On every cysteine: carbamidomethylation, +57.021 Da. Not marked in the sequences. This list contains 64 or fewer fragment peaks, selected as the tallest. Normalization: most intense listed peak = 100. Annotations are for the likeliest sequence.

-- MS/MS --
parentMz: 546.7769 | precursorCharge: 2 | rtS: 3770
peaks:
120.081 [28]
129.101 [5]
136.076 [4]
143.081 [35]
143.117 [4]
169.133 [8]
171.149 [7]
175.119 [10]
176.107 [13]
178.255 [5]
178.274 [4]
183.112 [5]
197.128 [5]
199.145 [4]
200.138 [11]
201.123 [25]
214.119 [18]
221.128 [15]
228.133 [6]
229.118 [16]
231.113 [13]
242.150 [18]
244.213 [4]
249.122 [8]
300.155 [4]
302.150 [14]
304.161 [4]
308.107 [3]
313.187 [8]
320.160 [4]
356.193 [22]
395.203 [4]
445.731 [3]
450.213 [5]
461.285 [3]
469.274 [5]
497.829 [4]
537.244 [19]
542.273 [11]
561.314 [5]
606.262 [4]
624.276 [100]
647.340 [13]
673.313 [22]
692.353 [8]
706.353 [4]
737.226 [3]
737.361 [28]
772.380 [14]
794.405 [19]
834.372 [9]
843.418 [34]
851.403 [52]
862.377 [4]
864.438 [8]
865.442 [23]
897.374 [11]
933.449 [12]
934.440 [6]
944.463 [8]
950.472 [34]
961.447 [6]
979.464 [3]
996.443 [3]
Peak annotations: [(175.119, "y1+"), (450.213, "y4+"), (537.244, "y5+"), (624.276, "y6+"), (737.361, "y7+"), (851.403, "y8+"), (950.472, "y9+"), (143.081, "b1+"), (242.150, "b2+"), (356.193, "b3+"), (469.274, "b4+"), (606.262, "y6-H2O+"), (834.372, "y8-NH3+"), (933.449, "y9-NH3+"), (183.112, "int. IS-H2O"), (200.138, "int. NI-CO"), (201.123, "int. IS"), (214.119, "int. VN"), (228.133, "int. NI")]
Peptide call: [Carbamyl]-VVNISSSMGR
Probability correct: 0.85
Modifications: carbamylation on the N-terminus
Explained intensity: 51%
Cleavages seen: 7 of 9
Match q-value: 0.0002
Protein: Retinol dehydrogenase 7 (Rdh7, O88451)
Residues: 158-167
Order taken from the database: S7-G9

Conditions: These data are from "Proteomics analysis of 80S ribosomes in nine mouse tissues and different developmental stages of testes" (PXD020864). Biological source: Mus musculus. Enzymatic digestion was performed using trypsin. How were the spectra acquired? On Orbitrap Fusion Lumos, using HCD.